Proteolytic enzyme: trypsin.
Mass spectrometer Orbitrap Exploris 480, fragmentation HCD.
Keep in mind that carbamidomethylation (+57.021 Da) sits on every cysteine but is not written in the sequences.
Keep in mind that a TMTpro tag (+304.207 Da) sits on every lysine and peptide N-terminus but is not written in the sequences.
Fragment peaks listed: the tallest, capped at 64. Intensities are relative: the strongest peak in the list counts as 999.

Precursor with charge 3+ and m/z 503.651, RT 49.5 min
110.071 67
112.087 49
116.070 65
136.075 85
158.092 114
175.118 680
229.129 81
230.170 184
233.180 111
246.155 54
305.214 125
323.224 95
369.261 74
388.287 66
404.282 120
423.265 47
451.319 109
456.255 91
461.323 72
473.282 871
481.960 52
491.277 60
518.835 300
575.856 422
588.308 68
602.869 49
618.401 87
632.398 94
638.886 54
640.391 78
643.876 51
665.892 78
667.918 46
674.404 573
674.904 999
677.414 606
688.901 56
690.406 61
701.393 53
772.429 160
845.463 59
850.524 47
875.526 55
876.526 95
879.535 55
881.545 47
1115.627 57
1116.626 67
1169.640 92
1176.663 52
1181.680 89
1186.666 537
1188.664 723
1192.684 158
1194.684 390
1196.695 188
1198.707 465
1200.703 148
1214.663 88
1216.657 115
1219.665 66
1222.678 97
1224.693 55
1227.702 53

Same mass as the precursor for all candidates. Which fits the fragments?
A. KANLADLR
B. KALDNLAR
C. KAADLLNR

Option B: KALDNLAR. Matching the b and y ions to the spectrum gives 5 for A, 12 for B and 5 for C.

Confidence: 99%
Fragment annotation: 112.087 R-NH3 immonium, 158.092 y1-NH3+, 175.118 y1+, 229.129 y2-NH3+, 246.155 y2+, 305.214 cleaved tag, 369.261 b1++, 456.255 y4-NH3+, 461.323 b3++, 473.282 y4+, 518.835 b4++, 575.856 b5++, 588.308 y5+, 632.398 b6++, 667.918 b7++, 701.393 y6+, 772.429 y7+